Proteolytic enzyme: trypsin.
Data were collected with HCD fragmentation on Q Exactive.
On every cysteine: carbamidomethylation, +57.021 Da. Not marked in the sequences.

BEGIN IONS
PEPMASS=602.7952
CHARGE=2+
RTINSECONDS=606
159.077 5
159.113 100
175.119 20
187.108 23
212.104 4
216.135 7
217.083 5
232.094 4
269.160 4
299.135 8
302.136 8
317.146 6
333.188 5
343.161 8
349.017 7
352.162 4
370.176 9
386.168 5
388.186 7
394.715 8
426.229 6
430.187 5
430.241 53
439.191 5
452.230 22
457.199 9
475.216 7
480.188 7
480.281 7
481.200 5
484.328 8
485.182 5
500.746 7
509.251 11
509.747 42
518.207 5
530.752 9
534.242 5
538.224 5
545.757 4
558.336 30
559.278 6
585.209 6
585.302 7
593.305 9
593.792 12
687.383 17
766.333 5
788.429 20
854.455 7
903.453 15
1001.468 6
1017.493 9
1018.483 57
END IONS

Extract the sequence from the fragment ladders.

With a charge of 2+, the precursor at m/z 602.7952 amounts to 1203.576 Da as a neutral molecule.

y ladder, starting at 19.018 for water plus a proton, read from the C-terminus:
y1 175.119: +156.101 = R
y3 333.188: +158.069 = a gap that fits A + S, or G + T (order open)
y4 430.241: +97.053 = P
y5 558.336: +128.095 = K
y6 687.383: +129.047 = E
y7 788.429: +101.046 = T
y8 903.453: +115.024 = D
y9 1018.483: +115.030 = D
MH+ minus the last y ion: 186.10 = a gap that fits S + V (order open)

From a start of one proton (1.007), the b ions read from the N-terminal end:
b2 187.108: +186.101 = a gap that fits S + V (order open)
b3 302.136: +115.028 = D
b5 518.207: +216.071 = a gap that fits D + T, or E + S (order open)

From these steps alone: <186.101>DDTEKP<158.069>R.

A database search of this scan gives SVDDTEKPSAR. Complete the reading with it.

- SV: calculated 186.100, observed 186.101
- SA: calculated 158.069, observed 158.069
The whole peptide comes to 1203.573 Da, against 1203.576 measured.

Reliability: confident
Fragment ions: 175.119 -> y1, 333.188 -> y3, 430.241 -> y4, 558.336 -> y5, 687.383 -> y6, 788.429 -> y7, 394.715 -> y7^2, 903.453 -> y8, 452.230 -> y8^2, 1018.483 -> y9, 509.747 -> y9^2, 559.278 -> y10^2, 187.108 -> b2, 302.136 -> b3, 518.207 -> b5, 1001.468 -> y9-NH3, 500.746 -> y9-H2O^2, 159.113 -> a2, 593.792 -> precursor-H2O^2, 159.077 -> internal SA, 217.083 -> internal DT